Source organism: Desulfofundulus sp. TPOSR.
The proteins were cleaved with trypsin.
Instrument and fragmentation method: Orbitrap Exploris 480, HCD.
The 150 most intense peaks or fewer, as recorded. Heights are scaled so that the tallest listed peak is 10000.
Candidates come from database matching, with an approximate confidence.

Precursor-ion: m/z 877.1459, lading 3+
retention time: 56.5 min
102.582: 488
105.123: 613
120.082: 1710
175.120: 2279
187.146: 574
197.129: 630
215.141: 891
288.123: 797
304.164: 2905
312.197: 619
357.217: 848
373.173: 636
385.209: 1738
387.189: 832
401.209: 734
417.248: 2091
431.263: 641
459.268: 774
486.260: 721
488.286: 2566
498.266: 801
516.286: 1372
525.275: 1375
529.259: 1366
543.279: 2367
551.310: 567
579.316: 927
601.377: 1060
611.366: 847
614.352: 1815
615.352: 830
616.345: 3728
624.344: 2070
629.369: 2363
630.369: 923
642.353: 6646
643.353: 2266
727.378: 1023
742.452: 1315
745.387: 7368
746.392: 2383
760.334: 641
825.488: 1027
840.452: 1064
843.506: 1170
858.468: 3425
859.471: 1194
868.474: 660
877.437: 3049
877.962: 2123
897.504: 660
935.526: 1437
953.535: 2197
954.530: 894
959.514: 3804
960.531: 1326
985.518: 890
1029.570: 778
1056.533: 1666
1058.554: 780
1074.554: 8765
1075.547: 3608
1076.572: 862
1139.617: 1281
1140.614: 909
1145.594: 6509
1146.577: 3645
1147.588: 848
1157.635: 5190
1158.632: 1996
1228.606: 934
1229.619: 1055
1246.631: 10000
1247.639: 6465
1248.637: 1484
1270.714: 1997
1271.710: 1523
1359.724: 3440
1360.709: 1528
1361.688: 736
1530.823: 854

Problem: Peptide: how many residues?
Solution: A total of 25 residues.

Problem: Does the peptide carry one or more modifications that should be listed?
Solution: No, none.

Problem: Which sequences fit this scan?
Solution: VGLDTGVPTIFGIITADTLEQAIER (confidence 99%)

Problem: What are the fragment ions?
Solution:
120.082 imm. F
175.120 y_1
187.146 internal TI-CO
197.129 internal VP
215.141 internal TI
288.123 internal TAD
304.164 y_2
357.217 a_4
373.173 internal DTGV
385.209 b_4
387.189 internal GLDT
401.209 internal ITAD
417.248 y_3
486.260 b_5
488.286 y_4
516.286 internal PTIFG
525.275 b_6-H2O
529.259 y_9-NH3^2+
543.279 b_6
614.352 a_7
615.352 a_7 iso1
616.345 y_5
624.344 b_7-H2O
629.369 internal PTIFGI
630.369 internal PTIFGI iso1
642.353 b_7
643.353 b_7 iso1
727.378 y_6-H2O
745.387 y_6
746.392 y_6 iso1
840.452 b_9
858.468 y_7
859.471 y_7 iso1
935.526 b_10-H2O
953.535 b_10
954.530 b_10 iso1
959.514 y_8
1056.533 y_9-H2O
1074.554 y_9
1139.617 b_12-H2O
1140.614 b_12-H2O iso1
1145.594 y_10
1157.635 b_12
1158.632 b_12 iso1
1228.606 y_11-H2O
1229.619 y_11-NH3
1246.631 y_11
1247.639 y_11 iso1
1248.637 y_11 iso2
1270.714 b_13
1271.710 b_13 iso1
1359.724 y_12

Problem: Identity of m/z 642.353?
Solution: The ion at m/z 642.353 is b_7, corresponding to the first 7 residues (VGLDTGV), charge 1+.

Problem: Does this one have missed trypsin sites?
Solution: The peptide contains none.

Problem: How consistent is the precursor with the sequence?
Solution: The calculated m/z is 877.1410, so the error is +5.6 ppm.

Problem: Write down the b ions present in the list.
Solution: b4, b5, b6, b7, b9, b10, b12 and b13.